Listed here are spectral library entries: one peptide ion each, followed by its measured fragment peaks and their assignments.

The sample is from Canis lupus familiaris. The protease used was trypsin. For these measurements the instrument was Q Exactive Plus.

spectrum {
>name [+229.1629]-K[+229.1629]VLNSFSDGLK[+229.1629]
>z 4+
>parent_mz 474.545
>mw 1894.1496
peak_mz    INTENSITY  assignment
103.055    73
110.071    67
116.017    22
120.081    979        Imm-F
125.107    27
133.043    42
136.076    41
143.118    95
157.061    34
175.119    30
175.156    28
185.164    38
203.066    43         internal SD
207.113    33
230.170    323        intact tag
240.134    40
248.181    25
250.080    28
260.087    33         internal SDG
275.076    76
293.086    62
294.218    57         b1^2+
301.207    23
327.167    21
329.754    80
343.253    60
343.752    147        b2^2+
359.211    21
375.274    35
376.275    999        y1
386.298    51
399.792    24
400.294    195        b3^2+
408.806    40
443.318    80
456.813    45
457.314    438        b4^2+
486.333    32
486.833    264
489.359    108        y2
490.370    27
491.826    155        b5-18^2+
500.328    56
500.830    485        b5^2+
527.305    27
546.380    207        y3
551.856    32
560.367    148
565.362    21         b6-18^2+
574.365    113        b6^2+
587.424    23         b1
596.319    30
608.873    35         b7-18^2+
617.882    50         b7^2+
661.408    72         y4
666.891    23
675.394    123        b8^2+
687.331    33
694.901    28         b9-18^2+
703.904    108        b9^2+
730.429    41         y5-18
736.389    25
748.440    80         y5
789.575    25
}
Conf.: near certain

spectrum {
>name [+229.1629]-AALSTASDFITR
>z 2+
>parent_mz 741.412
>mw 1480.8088
peak_mz    INTENSITY  assignment
110.072    109
112.087    57         Imm-R-17
116.071    61
120.081    481        Imm-F
136.075    65
144.077    41
158.092    115        y1-17
173.150    45
175.119    543        y1
176.160    61
186.153    61
188.160    102
215.139    38         internal IT
229.100    46
229.167    44
230.170    999        intact tag
233.165    58
259.140    208        y2-17
273.212    251        a1
276.167    78         y2
289.207    56
301.207    441        b1
317.202    431
344.250    107        a2
363.719    92
371.247    49
372.245    373        b2
376.277    184
388.275    195
416.271    392
457.333    55         a3
485.328    236        b3
536.319    714        y4
546.383    72
572.359    137        b4
616.370    48
643.435    182
644.358    195
655.398    56         b5-18
673.409    104        b5
715.438    119
719.396    63
719.900    65
732.406    128        precursor-18^2+
743.432    207
744.445    123        b6
831.471    43         b7
839.559    44
910.469    83         y8
946.505    509        b8
997.495    207        y9
1067.650   162
1093.579   138        b9
1094.567   68
1110.572   116        y10
1181.617   189        y11
1206.643   47         b10
1252.656   110
1306.661   42
1307.671   57
1323.694   198
1324.693   303
1326.704   261
1328.689   82
}
Conf.: near certain

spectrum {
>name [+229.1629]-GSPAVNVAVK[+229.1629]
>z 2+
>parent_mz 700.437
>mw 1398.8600
peak_mz    INTENSITY  assignment
101.071    127
110.072    162
120.081    40
136.075    107
138.055    94
141.102    45         internal PA-28
144.065    52
169.097    95         internal PA
173.128    236
173.149    66
175.119    151
175.156    45
176.159    64
186.076    88
186.152    72
188.159    88
196.144    42
197.129    38
201.123    65
204.087    65
214.118    43         internal VN
214.155    46
215.139    150
230.170    999        intact tag
237.124    55
274.186    72
285.156    42         internal AVN
287.192    169        b1
329.238    75
346.229    230        a2
374.224    419        b2
376.275    575        y1
382.209    47         internal PAVN
400.230    49
400.277    79
447.311    87
469.296    130
475.343    212        y2
514.316    81         a4
533.814    55
542.313    210        b4
546.381    255        y3
560.394    40
613.387    113        a5
639.854    72
641.381    195        b5
645.448    124        y4
691.439    82
691.932    99
732.374    40
755.424    228        b6
756.418    126
759.492    161        y5
826.499    55         a7
854.497    141        b7
858.559    59         y6
925.528    170        b8
937.574    54
1024.598   104        b9
1026.650   187        y8
1170.702   49
1241.742   113
1242.746   200
1244.756   181
}
Conf.: near certain

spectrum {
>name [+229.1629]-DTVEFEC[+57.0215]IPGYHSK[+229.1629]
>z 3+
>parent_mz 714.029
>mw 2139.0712
peak_mz    INTENSITY  assignment
101.071    71
102.056    246        Imm-E
110.072    646        Imm-H
116.017    51
120.081    593        Imm-F
133.043    420        Imm-C(cam)
133.061    57
136.076    350        Imm-Y
155.082    171        internal PG
173.150    71
175.119    226
176.160    70
188.160    85
199.072    60
230.170    999        intact tag
246.127    62
248.181    53
273.212    73
277.119    94         internal EF
291.681    82         y3-18^2+
300.687    295        y3^2+
301.209    60
343.255    59
345.197    186        b1
346.142    84
349.244    54
376.276    504        y1
382.217    94         y4^2+
410.731    69         y5^2+
427.210    69
446.245    123        b2
450.252    98         y6-18^2+
459.256    664        y6^2+
463.308    609        y2
473.333    259
505.319    54
545.313    240        b3
562.343    71
600.367    322        y3
633.379    83
647.890    58
674.356    710        b4
682.896    409
723.399    85
763.426    69         y4
793.426    60         a5
820.453    148        y5
821.429    406        b5
826.430    64
902.530    55
917.505    734        y6
922.472    72         a6
950.468    503        b6
991.060    85
1019.497   195
1020.487   104
1082.509   142        a7
1110.497   370        b7
1129.552   62
1132.574   58
1223.590   86         b8
1224.588   90         b8 M+1
1271.633   157
1273.611   76
}
Conf.: near certain

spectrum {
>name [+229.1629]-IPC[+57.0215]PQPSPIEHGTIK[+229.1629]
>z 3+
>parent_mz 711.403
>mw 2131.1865
peak_mz    INTENSITY  assignment
110.072    479        Imm-H
115.087    325
116.017    83
157.097    63         internal PS-28
167.081    61         internal PS-18
173.149    46
175.156    45
176.159    67
183.149    144        internal PI-28
185.092    71         internal PS
188.159    70
195.088    76         internal HG
198.124    48         internal PQ-28
211.144    77         internal PI
221.103    51
226.118    312        internal PQ
229.168    63
230.096    81         internal PC[+57.0215]-28
230.170    999        intact tag
249.098    51         internal EH-18
258.090    216        internal PC[+57.0215]
267.109    61         internal EH
300.672    54
301.244    66
315.259    296        a1
329.239    147
340.187    88         internal PIE
343.254    561        b1
357.712    71
376.276    405        y1
383.742    45         y5-18^2+
392.747    187        y5^2+
410.203    42         internal PQPS
413.228    52
442.322    125
457.333    51
483.203    98         internal PC[+57.0215]PQ
489.360    128        y2
509.329    45
530.352    52
555.408    85
562.337    175        y8^2+
572.336    50
590.406    137        y3
600.338    486        b3
624.427    87
647.429    491        y4
654.379    139        y10^2+
693.456    80
705.733    59         precursor-17^3+
749.414    41
766.933    68         y12^2+
784.488    215        y5
797.455    61         a5
825.448    276        b5
894.821    43
895.148    81
895.485    214        y14^2+
913.529    118        y6
1009.535   119        b7
1123.667   125        y8
1210.700   40         y9
1307.753   95         y10
1348.716   48         b10
}
Conf.: near certain